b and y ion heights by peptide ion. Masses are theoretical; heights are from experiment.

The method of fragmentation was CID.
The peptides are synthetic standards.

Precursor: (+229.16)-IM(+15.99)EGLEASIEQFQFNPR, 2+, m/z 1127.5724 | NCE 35
(343.254,267) [b1]
(386.215,200) [y3]
(490.290,133) [b2]
(533.283,167) [y4]
(619.332,333) [b3]
(661.342,333) [y5]
(676.354,167) [b4]
(789.438,267) [b5]
(808.410,267) [y6]
(818.410,67) [y14 2+]
(918.480,833) [b6]
(936.469,1000) [y7]
(989.518,433) [b7]
(1065.511,600) [y8]
(1076.550,333) [b8]
(1178.595,233) [y9]
(1189.634,100) [b9]
(1265.627,600) [y10]
(1318.676,400) [b10]
(1336.664,933) [y11]
(1446.735,200) [b11]
(1465.707,400) [y12]
(1578.791,67) [y13]
(1593.803,167) [b12]
(1635.812,567) [y14]
(1721.862,67) [b13]
(1764.855,133) [y15]
(1868.930,100) [b14]
(1911.891,100) [y16]
(1982.973,200) [b15]

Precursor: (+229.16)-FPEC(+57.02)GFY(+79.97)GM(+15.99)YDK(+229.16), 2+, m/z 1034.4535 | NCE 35
(376.276,1000) [y1]
(377.239,870) [b1]
(474.291,60) [b2]
(491.303,80) [y2]
(603.334,460) [b3]
(654.366,120) [y3]
(733.290,30) [y9 2+]
(763.365,240) [b4]
(797.811,30) [y10 2+]
(801.401,50) [y4]
(820.386,90) [b5]
(846.338,550) [y11 2+]
(858.423,120) [y5]
(967.455,220) [b6]
(1101.453,60) [y6]
(1210.484,120) [b7]
(1248.521,70) [y7]
(1267.506,40) [b8]
(1305.542,240) [y8]
(1414.541,50) [b9]
(1465.573,90) [y9]
(1577.604,90) [b10]
(1594.616,170) [y10]
(1691.668,690) [y11]
(1692.631,960) [b11]

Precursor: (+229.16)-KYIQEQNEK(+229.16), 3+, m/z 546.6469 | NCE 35
(310.184,40) [y3 2+]
(317.710,100) [b3 2+]
(374.214,150) [y4 2+]
(376.276,740) [y1]
(381.739,250) [b4 2+]
(438.735,250) [y5 2+]
(446.260,400) [b5 2+]
(502.764,390) [y6 2+]
(505.318,490) [y2]
(510.290,1000) [b6 2+]
(521.328,390) [b2]
(559.306,320) [y7 2+]
(567.311,460) [b7 2+]
(619.361,510) [y3]
(631.833,890) [b8 2+]
(634.413,330) [b3]
(640.838,30) [y8 2+]
(747.420,230) [y4]
(762.471,330) [b4]
(876.462,140) [y5]
(891.514,150) [b5]
(1004.521,10) [y6]
(1019.572,20) [b6]

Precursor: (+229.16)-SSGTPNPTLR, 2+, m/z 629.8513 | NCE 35
(288.203,39) [y2]
(317.202,177) [b1]
(404.234,118) [b2]
(461.256,118) [b3]
(486.303,216) [y4]
(562.303,706) [b4]
(600.346,177) [y5]
(659.356,20) [b5]
(697.399,490) [y6]
(773.399,1000) [b6]
(798.447,98) [y7]
(855.468,216) [y8]
(870.452,20) [b7]
(942.500,373) [y9]
(971.500,216) [b8]
(1084.584,314) [b9]

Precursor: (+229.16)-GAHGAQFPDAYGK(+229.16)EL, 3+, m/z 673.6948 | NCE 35
(248.147,100) [b3 2+]
(276.658,110) [b4 2+]
(287.192,20) [b1]
(312.177,70) [b5 2+]
(358.229,80) [b2]
(376.206,800) [b6 2+]
(419.747,40) [y5 2+]
(449.740,1000) [b7 2+]
(455.266,20) [y6 2+]
(495.288,180) [b3]
(498.267,60) [b8 2+]
(512.779,20) [y7 2+]
(552.309,150) [b4]
(555.780,620) [b9 2+]
(561.306,960) [y8 2+]
(591.299,860) [b10 2+]
(618.402,120) [y3]
(623.346,270) [b5]
(634.840,370) [y9 2+]
(698.869,40) [y10 2+]
(701.341,120) [b12 2+]
(734.388,10) [y11 2+]
(751.405,260) [b6]
(762.898,20) [y12 2+]
(831.428,20) [y13 2+]
(838.487,420) [y5]
(866.946,10) [y14 2+]
(879.970,30) [b13 2+]
(898.473,590) [b7]
(909.524,220) [y6]
(944.491,30) [b14 2+]
(1024.551,100) [y7]
(1110.553,10) [b9]
(1121.604,720) [y8]
(1181.590,20) [b10]
(1268.672,60) [y9]

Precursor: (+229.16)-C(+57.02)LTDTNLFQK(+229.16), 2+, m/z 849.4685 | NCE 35
(376.276,210) [y1]
(390.201,230) [b1]
(503.285,150) [b2]
(504.334,190) [y2]
(604.333,120) [b3]
(651.403,300) [y3]
(719.360,1000) [b4]
(764.487,120) [y4]
(820.407,80) [b5]
(878.530,110) [y5]
(934.450,170) [b6]
(979.577,890) [y6]
(1047.534,180) [b7]
(1094.604,170) [y7]
(1194.603,140) [b8]
(1195.652,340) [y8]
(1308.736,150) [y9]
(1322.661,130) [b9]

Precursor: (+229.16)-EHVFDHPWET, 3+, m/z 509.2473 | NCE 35
(248.639,47) [b2 2+]
(249.108,16) [y2]
(298.174,62) [b3 2+]
(359.213,31) [b1]
(371.708,31) [b4 2+]
(429.221,47) [b5 2+]
(466.201,47) [y7 2+]
(496.272,203) [b2]
(497.751,391) [b6 2+]
(532.240,156) [y4]
(546.277,62) [b7 2+]
(595.340,16) [b3]
(639.317,422) [b8 2+]
(703.838,1000) [b9 2+]
(784.326,16) [y6]
(857.435,47) [b5]
(931.394,62) [y7]
(994.494,16) [b6]

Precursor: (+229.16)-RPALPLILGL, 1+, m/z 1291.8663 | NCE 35
(386.271,230) [b1]
(483.324,30) [b2]
(554.361,140) [b3]
(625.428,330) [y6]
(667.445,320) [b4]
(738.512,50) [y7]
(764.498,40) [b5]
(809.549,20) [y8]
(877.582,220) [b6]
(906.602,290) [y9]
(990.666,290) [b7]
(1103.750,290) [b8]
(1160.772,1000) [b9]

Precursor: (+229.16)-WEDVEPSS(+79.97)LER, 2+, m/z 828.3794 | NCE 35
(304.162,30) [y2]
(416.250,90) [b1]
(417.246,140) [y3]
(498.724,50) [y8 2+]
(545.292,150) [b2]
(556.237,20) [y9 2+]
(584.244,70) [y4]
(620.758,60) [y10 2+]
(660.319,1000) [b3]
(671.276,190) [y5]
(759.387,810) [b4]
(768.329,510) [y6]
(888.430,1000) [b5]
(897.371,50) [y7]
(985.483,40) [b6]
(996.440,340) [y8]
(1072.515,40) [b7]
(1111.467,90) [y9]
(1239.513,20) [b8]
(1240.509,20) [y10]
(1481.640,100) [b10]

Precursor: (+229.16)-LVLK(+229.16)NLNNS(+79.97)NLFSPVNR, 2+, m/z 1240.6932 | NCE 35
(388.230,10) [y3]
(442.323,120) [b2]
(473.759,50) [y8 2+]
(485.283,370) [y4]
(555.407,210) [b3]
(557.258,50) [y9 2+]
(572.315,500) [y5]
(614.280,30) [y10 2+]
(671.301,10) [y11 2+]
(684.442,80) [b8 2+]
(719.383,300) [y6]
(727.843,30) [y12 2+]
(767.942,60) [b9 2+]
(784.865,20) [y13 2+]
(824.963,80) [b10 2+]
(832.468,300) [y7]
(881.505,110) [b11 2+]
(912.665,550) [b4]
(946.510,890) [y8]
(955.039,200) [b12 2+]
(963.493,140) [y14 2+]
(998.555,100) [b13 2+]
(1020.035,150) [y15 2+]
(1026.708,400) [b5]
(1047.082,90) [b14 2+]
(1069.570,280) [y16 2+]
(1096.616,250) [b15 2+]
(1113.509,1000) [y9]
(1139.792,520) [b6]
(1153.637,580) [b16 2+]
(1227.552,30) [y10]
(1253.835,360) [b7]
(1341.595,110) [y11]
(1367.877,330) [b8]
(1454.679,160) [y12]
(1534.876,50) [b9]
(1568.722,200) [y13]
(1648.919,70) [b10]
(1762.003,140) [b11]
(1909.071,220) [b12]
(1925.980,40) [y14]
(1996.103,10) [b13]